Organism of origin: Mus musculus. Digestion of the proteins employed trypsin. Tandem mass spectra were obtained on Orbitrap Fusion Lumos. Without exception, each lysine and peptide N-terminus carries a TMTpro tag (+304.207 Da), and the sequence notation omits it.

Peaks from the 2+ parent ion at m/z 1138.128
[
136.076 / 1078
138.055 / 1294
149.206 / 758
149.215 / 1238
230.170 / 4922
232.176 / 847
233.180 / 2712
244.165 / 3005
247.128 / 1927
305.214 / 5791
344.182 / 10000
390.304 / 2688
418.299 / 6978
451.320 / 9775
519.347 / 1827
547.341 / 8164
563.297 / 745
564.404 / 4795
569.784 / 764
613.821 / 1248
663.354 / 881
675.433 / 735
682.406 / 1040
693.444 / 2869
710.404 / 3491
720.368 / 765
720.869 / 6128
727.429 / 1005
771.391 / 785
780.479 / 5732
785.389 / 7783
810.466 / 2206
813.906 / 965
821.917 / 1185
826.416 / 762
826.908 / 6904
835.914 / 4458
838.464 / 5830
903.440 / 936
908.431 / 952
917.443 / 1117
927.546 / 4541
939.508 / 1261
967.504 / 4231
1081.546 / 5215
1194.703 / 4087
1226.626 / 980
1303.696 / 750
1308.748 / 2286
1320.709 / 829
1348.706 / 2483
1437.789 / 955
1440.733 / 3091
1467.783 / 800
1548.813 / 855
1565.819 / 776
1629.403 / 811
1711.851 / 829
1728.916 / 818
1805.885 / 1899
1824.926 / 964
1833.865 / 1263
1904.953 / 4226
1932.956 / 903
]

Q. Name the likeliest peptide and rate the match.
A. LEYQENGPLFSELK (99%)

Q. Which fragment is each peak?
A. 136.076: immonium Y, 305.214: tag ion, 390.304: a1, 418.299: b1, 451.320: y1, 519.347: a2, 547.341: b2, 564.404: y2, 675.433: y3-18, 682.406: a3, 693.444: y3, 710.404: b3, 780.479: y4, 810.466: a4, 838.464: b4, 927.546: y5, 939.508: a5, 967.504: b5, 1081.546: b6, 1194.703: y8, 1308.748: y9, 1320.709: a9, 1348.706: b9, 1437.789: y10, 1548.813: y11-17, 1711.851: b12, 1728.916: y12, 1824.926: b13

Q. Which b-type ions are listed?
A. b1, b2, b3, b4, b5, b6, b9, b12 and b13.

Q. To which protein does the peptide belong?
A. Serine/threonine-protein kinase VRK2 (Vrk2, Q8BN21), residues 62 to 75.